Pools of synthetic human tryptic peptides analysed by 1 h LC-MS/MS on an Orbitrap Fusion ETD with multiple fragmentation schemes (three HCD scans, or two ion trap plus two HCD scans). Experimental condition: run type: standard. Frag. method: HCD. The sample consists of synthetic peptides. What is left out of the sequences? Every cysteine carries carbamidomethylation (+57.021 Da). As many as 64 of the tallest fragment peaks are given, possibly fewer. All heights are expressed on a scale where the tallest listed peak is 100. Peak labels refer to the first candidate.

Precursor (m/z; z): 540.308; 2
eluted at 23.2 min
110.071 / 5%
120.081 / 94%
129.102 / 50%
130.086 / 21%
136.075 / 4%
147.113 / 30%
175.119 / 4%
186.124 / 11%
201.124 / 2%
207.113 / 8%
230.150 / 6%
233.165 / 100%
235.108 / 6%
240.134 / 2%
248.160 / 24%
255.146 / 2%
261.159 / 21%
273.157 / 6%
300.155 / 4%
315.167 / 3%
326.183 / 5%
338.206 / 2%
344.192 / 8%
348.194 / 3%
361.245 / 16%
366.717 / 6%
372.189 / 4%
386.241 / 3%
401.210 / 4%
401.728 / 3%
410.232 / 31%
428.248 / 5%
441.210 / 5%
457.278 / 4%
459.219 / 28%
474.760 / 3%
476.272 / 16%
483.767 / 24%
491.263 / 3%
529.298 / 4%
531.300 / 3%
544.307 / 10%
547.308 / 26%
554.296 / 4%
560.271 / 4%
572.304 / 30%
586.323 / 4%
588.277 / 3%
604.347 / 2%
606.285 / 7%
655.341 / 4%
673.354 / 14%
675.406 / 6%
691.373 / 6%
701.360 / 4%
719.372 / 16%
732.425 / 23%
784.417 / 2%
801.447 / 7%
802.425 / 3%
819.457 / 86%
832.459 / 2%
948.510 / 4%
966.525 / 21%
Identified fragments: 147.113 = y1 +K | 248.160 = y2 +T | 361.245 = y3 +I | 476.272 = y4 +D | 547.308 = y5 +A | 675.406 = y6 +K | 338.206 = y6++ | 732.425 = y7 +G | 366.717 = y7++ | 819.457 = y8 +S | 410.232 = y8++ | 966.525 = y9 +F | 483.767 = y9++ | 261.159 = b2 +LF | 348.194 = b3 +S | 604.347 = b6 +GKA | 719.372 = b7 +D | 832.459 = b8 +I | 129.102 = y1-H2O | 130.086 = y1-NH3 | 230.150 = y2-H2O | 529.298 = y5-H2O | 801.447 = y8-H2O | 802.425 = y8-NH3 | 948.510 = y9-H2O | 474.760 = y9-H2O++ | 701.360 = b7-H2O | 233.165 = a2 | 691.373 = a7 | 531.300 = parent-H2O++ | 186.124 = internal-GK | 207.113 = internal-FS-CO | 235.108 = internal-FS | 255.146 = internal-SGK-H2O | 273.157 = internal-SGK | 300.155 = internal-ADI | 315.167 = internal-KAD | 344.192 = internal-SGKA | 372.189 = internal-GKAD | 428.248 = internal-KADI | 120.081 = Imm-F
Best match: LFSGKADITK, high
Formula: C49H82N12O15 | Calculated mass: 1078.6023 Da | Bonds covered: 9 of 9 | Precursor neutral mass: 1078.601 Da | Order not fixed by the main ion series: none